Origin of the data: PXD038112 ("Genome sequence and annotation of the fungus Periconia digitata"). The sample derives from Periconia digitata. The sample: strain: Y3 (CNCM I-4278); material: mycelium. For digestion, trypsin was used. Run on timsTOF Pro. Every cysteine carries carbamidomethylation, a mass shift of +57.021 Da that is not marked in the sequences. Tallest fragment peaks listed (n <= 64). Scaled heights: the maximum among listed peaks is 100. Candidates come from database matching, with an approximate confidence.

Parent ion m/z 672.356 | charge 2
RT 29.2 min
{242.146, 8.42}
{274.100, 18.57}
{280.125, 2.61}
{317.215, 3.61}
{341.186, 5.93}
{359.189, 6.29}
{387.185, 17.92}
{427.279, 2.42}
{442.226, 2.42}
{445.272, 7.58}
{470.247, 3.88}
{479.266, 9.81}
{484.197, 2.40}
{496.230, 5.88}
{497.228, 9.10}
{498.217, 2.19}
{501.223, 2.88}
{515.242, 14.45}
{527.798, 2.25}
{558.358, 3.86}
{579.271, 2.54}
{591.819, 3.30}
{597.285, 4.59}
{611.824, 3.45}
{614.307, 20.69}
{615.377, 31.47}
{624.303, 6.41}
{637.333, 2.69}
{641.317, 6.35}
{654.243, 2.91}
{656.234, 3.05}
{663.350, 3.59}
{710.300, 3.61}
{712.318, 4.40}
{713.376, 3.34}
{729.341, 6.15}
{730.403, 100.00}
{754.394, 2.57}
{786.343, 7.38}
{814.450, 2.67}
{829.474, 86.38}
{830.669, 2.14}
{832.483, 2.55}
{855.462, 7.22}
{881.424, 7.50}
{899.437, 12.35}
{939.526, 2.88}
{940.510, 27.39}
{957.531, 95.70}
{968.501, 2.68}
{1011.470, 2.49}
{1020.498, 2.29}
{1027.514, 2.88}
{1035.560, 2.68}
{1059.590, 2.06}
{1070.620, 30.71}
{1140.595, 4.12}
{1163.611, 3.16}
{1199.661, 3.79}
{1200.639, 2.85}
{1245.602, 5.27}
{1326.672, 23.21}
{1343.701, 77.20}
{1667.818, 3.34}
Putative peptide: SGEIQVDGIQLGK
Confidence in the match: very strong, 99%
Modifications: none
Elemental formula: C57H98N16O21
Calculated mass: 1342.7092 Da
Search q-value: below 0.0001
From protein: Isoleucine--tRNA ligase, cytoplasmic (PDIGIT_LOCUS6069, A0A9W4XLL6)
Protein positions: 953-965
Species: Periconia digitata
Order not fixed by the main ion series: S1-G2, G12-K13
Identified fragments:
{242.146, 8.42} "int IQ"
{274.100, 18.57} "b3"
{280.125, 2.61} "n/a"
{317.215, 3.61} "y3"
{341.186, 5.93} "n/a"
{359.189, 6.29} "a4"
{387.185, 17.92} "b4"
{427.279, 2.42} "n/a"
{442.226, 2.42} "n/a"
{445.272, 7.58} "y4"
{470.247, 3.88} "n/a"
{479.266, 9.81} "y9++"
{484.197, 2.40} "n/a"
{496.230, 5.88} "n/a"
{497.228, 9.10} "b5-H2O"
{498.217, 2.19} "b5-NH3"
{501.223, 2.88} "n/a"
{515.242, 14.45} "b5"
{527.798, 2.25} "n/a"
{558.358, 3.86} "y5"
{579.271, 2.54} "n/a"
{591.819, 3.30} "y11-NH3++"
{597.285, 4.59} "b6-NH3"
{611.824, 3.45} "n/a"
{614.307, 20.69} "b6"
{615.377, 31.47} "y6"
{624.303, 6.41} "n/a"
{637.333, 2.69} "n/a"
{641.317, 6.35} "n/a"
{654.243, 2.91} "n/a"
{656.234, 3.05} "n/a"
{663.350, 3.59} "parent-H2O++"
{710.300, 3.61} "n/a"
{712.318, 4.40} "b7-NH3"
{713.376, 3.34} "y7-NH3"
{729.341, 6.15} "b7"
{730.403, 100.00} "y7"
{754.394, 2.57} "n/a"
{786.343, 7.38} "b8"
{814.450, 2.67} "n/a"
{829.474, 86.38} "y8"
{830.669, 2.14} "n/a"
{832.483, 2.55} "n/a"
{855.462, 7.22} "n/a"
{881.424, 7.50} "b9-H2O"
{899.437, 12.35} "b9"
{939.526, 2.88} "y9-H2O"
{940.510, 27.39} "y9-NH3"
{957.531, 95.70} "y9"
{968.501, 2.68} "n/a"
{1011.470, 2.49} "n/a"
{1020.498, 2.29} "n/a"
{1027.514, 2.88} "b10"
{1035.560, 2.68} "n/a"
{1059.590, 2.06} "n/a"
{1070.620, 30.71} "y10"
{1140.595, 4.12} "b11"
{1163.611, 3.16} "n/a"
{1199.661, 3.79} "y11"
{1200.639, 2.85} "n/a"
{1245.602, 5.27} "n/a"
{1326.672, 23.21} "n/a"
{1343.701, 77.20} "parent"
{1667.818, 3.34} "n/a"